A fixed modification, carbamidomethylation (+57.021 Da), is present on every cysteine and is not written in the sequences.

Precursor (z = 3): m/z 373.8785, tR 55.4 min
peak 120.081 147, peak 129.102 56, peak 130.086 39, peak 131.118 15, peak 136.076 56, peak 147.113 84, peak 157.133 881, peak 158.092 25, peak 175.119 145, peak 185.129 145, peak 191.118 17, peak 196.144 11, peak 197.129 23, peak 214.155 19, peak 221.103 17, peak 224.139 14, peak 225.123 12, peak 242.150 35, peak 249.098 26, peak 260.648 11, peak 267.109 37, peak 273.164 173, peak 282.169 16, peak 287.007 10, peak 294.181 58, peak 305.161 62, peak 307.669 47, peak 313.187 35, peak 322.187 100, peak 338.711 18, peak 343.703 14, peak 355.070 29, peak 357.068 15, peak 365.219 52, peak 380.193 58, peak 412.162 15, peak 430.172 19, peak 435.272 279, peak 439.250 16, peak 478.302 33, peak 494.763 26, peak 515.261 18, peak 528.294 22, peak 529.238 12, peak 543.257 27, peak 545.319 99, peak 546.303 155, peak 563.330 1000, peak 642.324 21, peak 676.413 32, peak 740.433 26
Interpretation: LEHYVLAFK
ID confidence: confident
Monoisotopic mass: 1118.6124 Da
Precursor error: +1.1 ppm
Explained intensity: 17%
Bond coverage: 7 of 8
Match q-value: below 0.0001
Residues whose order the peaks leave open: L1-E2
Fragment annotation:
peak 120.081 147 = imm(F), peak 129.102 56 = y1-H2O+, peak 130.086 39 = y1-NH3+, peak 131.118 15 = unassigned, peak 136.076 56 = imm(Y), peak 147.113 84 = y1+, peak 157.133 881 = unassigned, peak 158.092 25 = unassigned, peak 175.119 145 = unassigned, peak 185.129 145 = unassigned, peak 191.118 17 = unassigned, peak 196.144 11 = unassigned, peak 197.129 23 = unassigned, peak 214.155 19 = unassigned, peak 221.103 17 = unassigned, peak 224.139 14 = unassigned, peak 225.123 12 = b2-H2O+, peak 242.150 35 = unassigned, peak 249.098 26 = unassigned, peak 260.648 11 = unassigned, peak 267.109 37 = unassigned, peak 273.164 173 = unassigned, peak 282.169 16 = unassigned, peak 287.007 10 = unassigned, peak 294.181 58 = y2+, peak 305.161 62 = unassigned, peak 307.669 47 = unassigned, peak 313.187 35 = unassigned, peak 322.187 100 = unassigned, peak 338.711 18 = unassigned, peak 343.703 14 = unassigned, peak 355.070 29 = unassigned, peak 357.068 15 = unassigned, peak 365.219 52 = y3+, peak 380.193 58 = b3+, peak 412.162 15 = unassigned, peak 430.172 19 = unassigned, peak 435.272 279 = unassigned, peak 439.250 16 = y7++, peak 478.302 33 = y4+, peak 494.763 26 = y8-H2O++, peak 515.261 18 = a4+, peak 528.294 22 = unassigned, peak 529.238 12 = unassigned, peak 543.257 27 = b4+, peak 545.319 99 = unassigned, peak 546.303 155 = unassigned, peak 563.330 1000 = unassigned, peak 642.324 21 = b5+, peak 676.413 32 = unassigned, peak 740.433 26 = y6+

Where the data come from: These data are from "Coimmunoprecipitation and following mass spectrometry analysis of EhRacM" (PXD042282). organism=Entamoeba histolytica HM-1:IMSS. Cleavage enzyme: trypsin. The mass spectrometer was Orbitrap Fusion Lumos.